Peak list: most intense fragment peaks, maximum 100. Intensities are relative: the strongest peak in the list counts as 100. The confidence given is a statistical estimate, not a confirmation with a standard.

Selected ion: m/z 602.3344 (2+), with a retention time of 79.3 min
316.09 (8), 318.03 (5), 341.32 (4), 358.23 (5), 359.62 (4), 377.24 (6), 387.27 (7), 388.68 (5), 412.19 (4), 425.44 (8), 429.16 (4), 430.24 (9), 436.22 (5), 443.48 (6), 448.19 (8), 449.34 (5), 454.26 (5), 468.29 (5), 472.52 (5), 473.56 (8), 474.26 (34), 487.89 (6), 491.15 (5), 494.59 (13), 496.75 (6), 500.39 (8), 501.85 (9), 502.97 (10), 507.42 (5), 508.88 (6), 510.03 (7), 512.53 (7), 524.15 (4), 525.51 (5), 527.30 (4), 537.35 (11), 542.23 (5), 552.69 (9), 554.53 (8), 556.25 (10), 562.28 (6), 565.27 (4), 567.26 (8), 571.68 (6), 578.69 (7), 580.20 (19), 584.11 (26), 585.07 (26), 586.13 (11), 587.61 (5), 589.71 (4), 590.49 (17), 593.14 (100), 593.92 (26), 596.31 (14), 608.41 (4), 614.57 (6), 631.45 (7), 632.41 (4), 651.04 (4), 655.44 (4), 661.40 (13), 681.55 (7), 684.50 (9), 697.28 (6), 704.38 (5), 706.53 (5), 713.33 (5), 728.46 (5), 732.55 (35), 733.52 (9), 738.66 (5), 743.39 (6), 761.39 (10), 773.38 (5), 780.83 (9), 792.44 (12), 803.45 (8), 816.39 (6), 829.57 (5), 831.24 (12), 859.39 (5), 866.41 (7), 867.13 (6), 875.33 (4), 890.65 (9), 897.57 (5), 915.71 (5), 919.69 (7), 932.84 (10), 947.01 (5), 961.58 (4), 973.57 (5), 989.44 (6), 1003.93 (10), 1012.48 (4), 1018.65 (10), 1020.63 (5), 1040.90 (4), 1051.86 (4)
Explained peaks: {"y5": 631.45, "y6": 732.55, "y8": 932.84, "b5": 472.52, "b7-H2O": 684.50, "p-H2O++": 593.14, "y6 iso1": 733.52}
Peptide: LSATVTEAFVR(+10) (prob. 0.99)
Modified residues: a heavy SILAC label on R11
Monoisotopic mass: 1202.6535 Da
Precursor error: +0.7 ppm
Share of listed intensity explained: 20%

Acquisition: The specimen is from Mus musculus. Experimental condition: strain: MIN6; material: cell lysate; treatment: RNA pull-down; bait: Pax6os1 (heavy) mixed with Slc16a1 3' UTR control (light). Digestion protease: trypsin. Precursors were fragmented using CID; instrument: Orbitrap Fusion. Fragments were measured at unit resolution, so match them within 0.5 m/z.